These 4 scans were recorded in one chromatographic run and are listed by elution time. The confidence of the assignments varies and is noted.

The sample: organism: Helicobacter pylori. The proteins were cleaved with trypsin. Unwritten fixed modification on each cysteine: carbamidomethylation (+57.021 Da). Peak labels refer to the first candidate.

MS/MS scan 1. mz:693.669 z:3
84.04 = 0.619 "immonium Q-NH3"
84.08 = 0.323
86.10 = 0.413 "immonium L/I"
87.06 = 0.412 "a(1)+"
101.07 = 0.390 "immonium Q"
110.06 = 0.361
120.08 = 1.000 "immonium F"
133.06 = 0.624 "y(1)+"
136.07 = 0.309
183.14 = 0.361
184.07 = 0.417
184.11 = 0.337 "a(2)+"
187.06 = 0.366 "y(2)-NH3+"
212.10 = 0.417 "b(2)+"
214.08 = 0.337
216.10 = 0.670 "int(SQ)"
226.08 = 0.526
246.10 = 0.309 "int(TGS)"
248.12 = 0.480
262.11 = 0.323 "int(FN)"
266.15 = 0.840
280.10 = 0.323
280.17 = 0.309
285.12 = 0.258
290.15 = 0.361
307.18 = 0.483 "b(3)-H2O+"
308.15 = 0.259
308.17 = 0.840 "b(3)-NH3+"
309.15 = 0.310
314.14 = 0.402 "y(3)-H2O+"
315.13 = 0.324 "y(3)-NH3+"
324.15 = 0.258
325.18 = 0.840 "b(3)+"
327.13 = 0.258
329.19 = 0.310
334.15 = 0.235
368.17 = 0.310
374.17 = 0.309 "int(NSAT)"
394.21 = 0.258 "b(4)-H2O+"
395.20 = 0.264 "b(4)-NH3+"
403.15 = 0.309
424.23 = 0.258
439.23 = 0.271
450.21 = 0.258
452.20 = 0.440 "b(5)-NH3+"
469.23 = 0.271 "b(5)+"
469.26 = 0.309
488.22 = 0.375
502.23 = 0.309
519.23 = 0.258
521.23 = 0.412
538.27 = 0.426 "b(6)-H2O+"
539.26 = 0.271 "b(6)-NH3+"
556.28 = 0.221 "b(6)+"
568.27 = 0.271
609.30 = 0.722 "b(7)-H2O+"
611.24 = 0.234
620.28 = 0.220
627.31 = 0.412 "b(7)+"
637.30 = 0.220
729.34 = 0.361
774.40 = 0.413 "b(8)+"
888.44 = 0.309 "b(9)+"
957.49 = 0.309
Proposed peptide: NPISGSAFNSATGSQLTNQAN 90%
Formula: C85H135N27O34
Organism: Helicobacter pylori

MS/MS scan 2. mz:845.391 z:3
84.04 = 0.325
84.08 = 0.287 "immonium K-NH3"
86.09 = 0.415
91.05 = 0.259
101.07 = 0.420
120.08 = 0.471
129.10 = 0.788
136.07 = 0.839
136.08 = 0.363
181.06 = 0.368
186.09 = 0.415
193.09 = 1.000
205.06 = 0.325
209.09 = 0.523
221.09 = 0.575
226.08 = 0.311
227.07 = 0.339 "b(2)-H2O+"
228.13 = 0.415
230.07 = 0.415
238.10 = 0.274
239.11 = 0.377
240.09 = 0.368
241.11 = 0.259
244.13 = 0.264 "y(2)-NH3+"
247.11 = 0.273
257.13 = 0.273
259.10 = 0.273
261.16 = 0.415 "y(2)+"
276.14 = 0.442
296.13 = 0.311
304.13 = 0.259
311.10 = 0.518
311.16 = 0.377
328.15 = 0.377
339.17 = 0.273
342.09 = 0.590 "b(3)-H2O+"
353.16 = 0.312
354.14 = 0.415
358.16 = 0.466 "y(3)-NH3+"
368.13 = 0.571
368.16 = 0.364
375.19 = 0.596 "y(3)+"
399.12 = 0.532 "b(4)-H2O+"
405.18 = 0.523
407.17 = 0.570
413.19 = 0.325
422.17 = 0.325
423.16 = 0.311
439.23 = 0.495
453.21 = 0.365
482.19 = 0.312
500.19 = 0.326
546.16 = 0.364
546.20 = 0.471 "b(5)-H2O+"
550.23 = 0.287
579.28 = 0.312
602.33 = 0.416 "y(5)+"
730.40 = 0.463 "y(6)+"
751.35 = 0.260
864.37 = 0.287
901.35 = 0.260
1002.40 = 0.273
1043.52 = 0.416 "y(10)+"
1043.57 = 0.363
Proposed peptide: EDDGFYM(+15.99)GVGYQIGGAQQNINNK 60%

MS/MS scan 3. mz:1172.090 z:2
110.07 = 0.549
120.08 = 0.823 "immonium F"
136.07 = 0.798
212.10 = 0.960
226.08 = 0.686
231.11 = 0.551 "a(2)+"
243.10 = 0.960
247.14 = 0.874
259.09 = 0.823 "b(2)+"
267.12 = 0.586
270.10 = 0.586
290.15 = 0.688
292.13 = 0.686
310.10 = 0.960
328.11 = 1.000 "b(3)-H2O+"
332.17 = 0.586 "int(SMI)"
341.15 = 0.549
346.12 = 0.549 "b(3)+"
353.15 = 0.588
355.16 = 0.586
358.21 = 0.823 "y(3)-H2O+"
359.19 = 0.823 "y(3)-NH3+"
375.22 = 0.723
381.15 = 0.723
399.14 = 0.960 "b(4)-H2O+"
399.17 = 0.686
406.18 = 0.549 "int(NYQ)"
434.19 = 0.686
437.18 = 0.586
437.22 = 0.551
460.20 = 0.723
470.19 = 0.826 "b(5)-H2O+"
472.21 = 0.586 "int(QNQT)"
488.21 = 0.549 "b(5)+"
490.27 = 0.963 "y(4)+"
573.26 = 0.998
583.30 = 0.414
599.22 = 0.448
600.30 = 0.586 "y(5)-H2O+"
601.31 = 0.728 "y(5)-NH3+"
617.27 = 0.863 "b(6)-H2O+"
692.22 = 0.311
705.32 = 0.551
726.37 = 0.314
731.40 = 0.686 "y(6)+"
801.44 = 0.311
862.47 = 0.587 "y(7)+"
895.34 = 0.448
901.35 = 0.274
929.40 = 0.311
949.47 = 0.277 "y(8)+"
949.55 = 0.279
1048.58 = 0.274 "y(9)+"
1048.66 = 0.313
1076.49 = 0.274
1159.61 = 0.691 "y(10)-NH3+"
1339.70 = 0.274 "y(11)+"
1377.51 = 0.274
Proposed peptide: EESAAFVGVNYQVSMIQNQTK 90%
Formula: C101H159N27O35S

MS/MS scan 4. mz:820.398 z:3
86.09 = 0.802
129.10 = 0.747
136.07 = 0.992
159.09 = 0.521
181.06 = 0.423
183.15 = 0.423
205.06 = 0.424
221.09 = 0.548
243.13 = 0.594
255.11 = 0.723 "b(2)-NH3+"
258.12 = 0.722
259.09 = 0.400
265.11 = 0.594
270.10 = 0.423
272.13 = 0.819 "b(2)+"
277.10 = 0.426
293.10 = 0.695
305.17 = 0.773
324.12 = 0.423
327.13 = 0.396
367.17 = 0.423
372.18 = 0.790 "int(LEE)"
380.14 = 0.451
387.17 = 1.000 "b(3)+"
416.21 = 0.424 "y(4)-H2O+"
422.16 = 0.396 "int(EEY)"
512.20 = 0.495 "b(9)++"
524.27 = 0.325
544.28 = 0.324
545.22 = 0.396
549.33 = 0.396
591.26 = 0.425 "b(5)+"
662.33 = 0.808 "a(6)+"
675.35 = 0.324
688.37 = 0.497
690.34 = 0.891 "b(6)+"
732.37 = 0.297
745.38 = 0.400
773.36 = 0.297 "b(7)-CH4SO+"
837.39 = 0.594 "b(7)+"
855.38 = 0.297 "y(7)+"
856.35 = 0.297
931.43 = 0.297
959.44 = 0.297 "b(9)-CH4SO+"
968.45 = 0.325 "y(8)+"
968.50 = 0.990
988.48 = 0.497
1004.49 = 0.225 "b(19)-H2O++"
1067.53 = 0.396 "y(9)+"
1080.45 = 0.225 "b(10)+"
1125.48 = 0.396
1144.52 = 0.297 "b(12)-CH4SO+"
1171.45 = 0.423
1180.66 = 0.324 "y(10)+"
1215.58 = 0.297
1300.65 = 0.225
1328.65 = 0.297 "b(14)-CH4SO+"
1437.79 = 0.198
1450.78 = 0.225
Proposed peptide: DRN(+0.98)GFVM(+15.99)GEGAGALVLEEYESAK 85%
Formula: C105H163N27O39S